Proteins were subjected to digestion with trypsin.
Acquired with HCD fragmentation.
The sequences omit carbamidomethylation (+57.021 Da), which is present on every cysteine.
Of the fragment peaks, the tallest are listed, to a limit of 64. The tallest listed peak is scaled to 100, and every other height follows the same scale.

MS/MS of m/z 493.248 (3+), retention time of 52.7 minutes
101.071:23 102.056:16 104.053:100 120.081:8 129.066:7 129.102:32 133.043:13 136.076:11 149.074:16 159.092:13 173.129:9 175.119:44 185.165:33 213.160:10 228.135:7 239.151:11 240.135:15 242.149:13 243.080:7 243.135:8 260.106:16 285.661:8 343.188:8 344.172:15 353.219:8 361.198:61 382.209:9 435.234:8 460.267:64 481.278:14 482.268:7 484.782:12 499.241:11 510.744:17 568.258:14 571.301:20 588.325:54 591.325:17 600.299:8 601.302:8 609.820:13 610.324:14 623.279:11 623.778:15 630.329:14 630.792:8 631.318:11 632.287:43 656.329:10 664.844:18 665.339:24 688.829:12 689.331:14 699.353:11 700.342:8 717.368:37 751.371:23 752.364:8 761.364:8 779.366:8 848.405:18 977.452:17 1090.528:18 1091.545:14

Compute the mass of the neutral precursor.
That works out to 1476.722 Da: (m/z − 1.00728) × 3.

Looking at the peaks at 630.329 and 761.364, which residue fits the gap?
That is a gap of 131.035, so it matches methionine (M) (residue mass 131.040).

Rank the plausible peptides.
1) MQKLEMEQVWR (99%)

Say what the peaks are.
104.05 [immonium M]; 460.27 [y3]; 361.20 [y2]; 588.33 [y4]; 175.12 [y1]; 717.37 [y5]; 665.34 [y10-NH3++]; 101.07 [immonium Q]; 571.30 [y4-NH3]; 664.84 [y10-H2O++]; 1090.53 [y8]; 848.41 [y6]; 977.45 [y7]; 260.11 [b2]; 102.06 [immonium E]; 344.17 [y2-NH3]; 630.33 [b5]; 610.32 [y9++ iso1]; 159.09 [immonium W]; 609.82 [y9++]; 699.35 [y5-H2O]; 700.34 [y5-NH3]; 243.14 [internal-LE]; 343.19 [y2-H2O]; 601.30 [y9-NH3++]; 761.36 [b6]; 243.08 [b2-NH3]; 228.14 [internal-QV]

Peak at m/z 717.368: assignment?
For m/z 717.368, the assignment is y5: the last 5 residues (EQVWR), charge 1+.

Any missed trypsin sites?
The enzyme failed to cut after K3, giving a count of 1.